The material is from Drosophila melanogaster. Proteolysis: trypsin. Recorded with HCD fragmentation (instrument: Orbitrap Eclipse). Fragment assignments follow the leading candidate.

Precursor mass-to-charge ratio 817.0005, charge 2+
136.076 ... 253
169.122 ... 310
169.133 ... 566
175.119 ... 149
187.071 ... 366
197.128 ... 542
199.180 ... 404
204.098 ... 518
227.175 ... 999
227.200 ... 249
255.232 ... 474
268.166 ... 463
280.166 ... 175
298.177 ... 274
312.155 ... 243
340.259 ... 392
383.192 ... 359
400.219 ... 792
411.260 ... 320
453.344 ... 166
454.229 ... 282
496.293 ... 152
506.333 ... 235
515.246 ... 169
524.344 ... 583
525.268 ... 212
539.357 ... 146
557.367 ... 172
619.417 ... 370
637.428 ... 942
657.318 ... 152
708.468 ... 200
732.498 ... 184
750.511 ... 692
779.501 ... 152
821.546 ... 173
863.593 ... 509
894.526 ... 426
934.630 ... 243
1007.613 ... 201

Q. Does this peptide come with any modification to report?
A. No modifications to list.

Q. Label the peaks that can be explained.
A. y2 +AN at 204.10 | y4 +PV at 400.22 | y5 +D at 515.25 | y7 +AA at 657.32 | b2 +LL at 227.18 | b3 +L at 340.26 | b6 +PTV at 637.43 | b7 +L at 750.51 | b8 +L at 863.59 | y2-17 at 187.07 | y4-17 at 383.19 | b6-18 at 619.42 | b7-18 at 732.50 | a2 at 199.18 | internal-PV-28 at 169.13 | internal-PV at 197.13 | internal-PVA at 268.17 | internal-PTV-18 at 280.17 | internal-PTV at 298.18 | internal-DPV at 312.16 | internal-LPTV at 411.26 | internal-PTVLL at 524.34

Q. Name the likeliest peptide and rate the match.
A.
1. LLLPTVLLLAADPVAN, 99%

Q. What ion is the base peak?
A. The signal at m/z 227.175 is annotated b2: the first 2 residues (LL), charge 1+.